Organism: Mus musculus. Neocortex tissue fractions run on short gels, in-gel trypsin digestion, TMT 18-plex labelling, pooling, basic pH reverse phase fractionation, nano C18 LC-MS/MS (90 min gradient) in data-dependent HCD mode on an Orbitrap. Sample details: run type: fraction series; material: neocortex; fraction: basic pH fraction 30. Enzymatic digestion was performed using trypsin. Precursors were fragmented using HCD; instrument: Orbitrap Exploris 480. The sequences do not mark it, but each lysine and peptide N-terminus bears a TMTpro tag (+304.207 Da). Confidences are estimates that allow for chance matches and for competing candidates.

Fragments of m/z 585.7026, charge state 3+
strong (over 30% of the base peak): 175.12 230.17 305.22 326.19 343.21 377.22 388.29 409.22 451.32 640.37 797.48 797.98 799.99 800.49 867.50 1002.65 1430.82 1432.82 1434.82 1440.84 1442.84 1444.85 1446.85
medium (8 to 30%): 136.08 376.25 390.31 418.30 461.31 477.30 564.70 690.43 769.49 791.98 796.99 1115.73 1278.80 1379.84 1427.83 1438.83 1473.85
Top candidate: ATYINLKPAR 0.99
Explained intensity: 30% | Protein: CUE domain-containing protein 2 (Cuedc2, Q9CXX9) | Residues: 270-279 | Order taken from the database: L6-K7, P8-A9
Interpreted peaks: [(175.12, "y1+"), (343.21, "y3+"), (1002.65, "y6+"), (1115.73, "y7+"), (1278.80, "y8+"), (1379.84, "y9+"), (690.43, "y9++"), (376.25, "b1+"), (477.30, "b2+"), (640.37, "b3+"), (867.50, "b5+"), (326.19, "y3-NH3+"), (136.08, "Imm-Y"), (305.22, "intact tag")]